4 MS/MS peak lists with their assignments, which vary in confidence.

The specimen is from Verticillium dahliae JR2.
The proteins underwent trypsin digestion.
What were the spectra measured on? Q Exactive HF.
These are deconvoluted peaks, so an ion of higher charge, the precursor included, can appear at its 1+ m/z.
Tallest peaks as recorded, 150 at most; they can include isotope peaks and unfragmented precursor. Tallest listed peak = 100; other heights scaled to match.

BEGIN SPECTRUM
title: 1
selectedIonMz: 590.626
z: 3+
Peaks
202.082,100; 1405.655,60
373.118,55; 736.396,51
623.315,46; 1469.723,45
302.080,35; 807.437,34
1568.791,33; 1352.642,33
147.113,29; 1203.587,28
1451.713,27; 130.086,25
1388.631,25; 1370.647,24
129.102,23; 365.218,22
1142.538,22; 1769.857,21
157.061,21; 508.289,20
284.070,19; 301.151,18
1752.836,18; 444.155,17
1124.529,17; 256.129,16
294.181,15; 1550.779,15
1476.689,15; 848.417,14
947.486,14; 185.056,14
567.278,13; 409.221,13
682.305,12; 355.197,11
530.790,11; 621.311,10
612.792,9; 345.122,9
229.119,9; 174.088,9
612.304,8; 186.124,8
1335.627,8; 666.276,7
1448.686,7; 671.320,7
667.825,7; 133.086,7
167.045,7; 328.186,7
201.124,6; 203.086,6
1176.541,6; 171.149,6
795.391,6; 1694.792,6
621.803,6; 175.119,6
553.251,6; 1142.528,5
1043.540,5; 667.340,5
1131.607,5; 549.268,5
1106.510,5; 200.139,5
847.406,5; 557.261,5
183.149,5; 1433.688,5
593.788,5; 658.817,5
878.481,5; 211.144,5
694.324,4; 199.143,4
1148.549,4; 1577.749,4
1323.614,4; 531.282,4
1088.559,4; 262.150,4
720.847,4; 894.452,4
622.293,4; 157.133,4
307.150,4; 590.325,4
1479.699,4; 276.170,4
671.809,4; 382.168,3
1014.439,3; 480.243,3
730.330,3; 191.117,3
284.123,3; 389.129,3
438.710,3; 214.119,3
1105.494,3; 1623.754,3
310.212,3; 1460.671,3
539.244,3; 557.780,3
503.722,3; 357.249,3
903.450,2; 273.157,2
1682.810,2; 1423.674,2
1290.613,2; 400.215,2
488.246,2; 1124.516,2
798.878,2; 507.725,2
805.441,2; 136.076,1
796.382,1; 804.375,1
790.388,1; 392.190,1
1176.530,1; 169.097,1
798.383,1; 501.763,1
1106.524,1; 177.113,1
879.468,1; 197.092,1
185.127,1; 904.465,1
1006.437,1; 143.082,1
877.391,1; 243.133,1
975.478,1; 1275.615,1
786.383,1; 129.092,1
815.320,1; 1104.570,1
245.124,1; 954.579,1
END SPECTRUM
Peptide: not identified
Observed mass: 1768.856 Da

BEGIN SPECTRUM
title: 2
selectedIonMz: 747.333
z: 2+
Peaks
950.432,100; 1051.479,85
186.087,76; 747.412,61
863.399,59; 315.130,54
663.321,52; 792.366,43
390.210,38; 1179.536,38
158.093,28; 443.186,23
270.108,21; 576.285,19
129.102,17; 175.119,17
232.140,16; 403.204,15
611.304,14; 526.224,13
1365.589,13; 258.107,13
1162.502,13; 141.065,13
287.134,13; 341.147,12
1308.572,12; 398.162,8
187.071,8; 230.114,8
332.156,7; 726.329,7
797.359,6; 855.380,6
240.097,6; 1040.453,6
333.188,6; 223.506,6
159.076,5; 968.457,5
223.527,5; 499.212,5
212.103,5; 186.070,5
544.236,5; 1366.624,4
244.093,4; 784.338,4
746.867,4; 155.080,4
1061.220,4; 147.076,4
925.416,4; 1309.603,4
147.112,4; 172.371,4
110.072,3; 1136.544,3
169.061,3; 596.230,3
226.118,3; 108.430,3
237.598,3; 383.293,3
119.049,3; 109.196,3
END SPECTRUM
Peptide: (+57.02)-AGEQTSAESWGTGR [0.90]
Theoretical neutral mass: 1492.6542 Da
Explained intensity: 74%
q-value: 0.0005
Observed mass: 1492.651 Da
Residues the ladder does not order: none
Marked peaks:
ion	m/z
internal SA-H2O	141.07
a2+	158.09
internal SA	159.08
internal GE-H2O	169.06
y1+	175.12
b2+	186.09
internal GE	187.07
internal QT-H2O	212.10
internal QT	230.11
y2+	232.14
internal EQ-H2O	240.10
internal EQ	258.11
a3+	287.13
b3+	315.13
y3+	333.19
y4+	390.21
b4+	443.19
b5-H2O+	526.22
b5+	544.24
y5+	576.29
y6+	663.32
y7+	792.37
y8+	863.40
y9+	950.43
y10+	1051.48
y11-NH3+	1162.50
y11+	1179.54
y12+	1308.57
y13+	1365.59

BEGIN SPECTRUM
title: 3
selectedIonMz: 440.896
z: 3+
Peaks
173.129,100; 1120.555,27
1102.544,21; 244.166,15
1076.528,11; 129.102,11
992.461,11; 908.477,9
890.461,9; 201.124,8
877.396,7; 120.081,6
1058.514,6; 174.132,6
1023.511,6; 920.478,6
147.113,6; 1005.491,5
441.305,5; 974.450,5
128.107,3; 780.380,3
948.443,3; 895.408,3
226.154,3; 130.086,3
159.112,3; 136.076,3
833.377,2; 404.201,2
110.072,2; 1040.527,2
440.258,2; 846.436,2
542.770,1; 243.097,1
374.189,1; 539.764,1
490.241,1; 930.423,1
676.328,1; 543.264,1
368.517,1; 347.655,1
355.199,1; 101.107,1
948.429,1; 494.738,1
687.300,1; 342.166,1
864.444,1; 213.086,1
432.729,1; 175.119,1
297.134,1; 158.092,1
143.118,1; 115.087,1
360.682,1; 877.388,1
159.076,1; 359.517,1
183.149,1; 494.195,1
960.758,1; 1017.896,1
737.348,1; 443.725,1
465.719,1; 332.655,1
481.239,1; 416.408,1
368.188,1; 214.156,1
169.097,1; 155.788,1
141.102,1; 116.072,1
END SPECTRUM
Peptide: SLPDAVTIIEPK and a calcium ion in place of two protons (+37.947 Da), position not fixed by the fragments [0.40]; alternatively anything else [0.60]
Observed mass: 1319.666 Da
Marked peaks:
ion	m/z
imm K	101.11
y1-H2O+	129.10
y1-NH3+	130.09
y1+	147.11
a2+	173.13
a2+ isotope	174.13
b2+	201.12
internal PD	213.09
y2-H2O+	226.15
y2+	244.17
y6-H2O++	360.68
y10+++	374.19
y8-H2O+	890.46
y8+	908.48
y9-H2O+	1005.49
y9+	1023.51
y10-H2O+	1102.54
y10+	1120.56

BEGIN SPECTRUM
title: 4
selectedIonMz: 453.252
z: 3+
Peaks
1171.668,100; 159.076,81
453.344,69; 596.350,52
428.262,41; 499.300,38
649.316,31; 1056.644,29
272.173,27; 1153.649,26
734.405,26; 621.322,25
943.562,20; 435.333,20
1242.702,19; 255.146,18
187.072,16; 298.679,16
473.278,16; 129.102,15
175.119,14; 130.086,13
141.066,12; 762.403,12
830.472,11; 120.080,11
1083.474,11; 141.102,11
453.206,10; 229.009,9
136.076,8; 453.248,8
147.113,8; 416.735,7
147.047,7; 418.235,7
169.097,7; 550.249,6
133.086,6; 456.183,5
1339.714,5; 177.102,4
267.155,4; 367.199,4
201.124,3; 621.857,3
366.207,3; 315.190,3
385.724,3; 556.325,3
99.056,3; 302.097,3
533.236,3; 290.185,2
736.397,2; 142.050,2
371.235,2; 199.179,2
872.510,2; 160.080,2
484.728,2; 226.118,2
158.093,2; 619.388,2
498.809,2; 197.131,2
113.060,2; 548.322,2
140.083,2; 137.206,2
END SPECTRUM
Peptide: no confident match
Observed mass: 1356.734 Da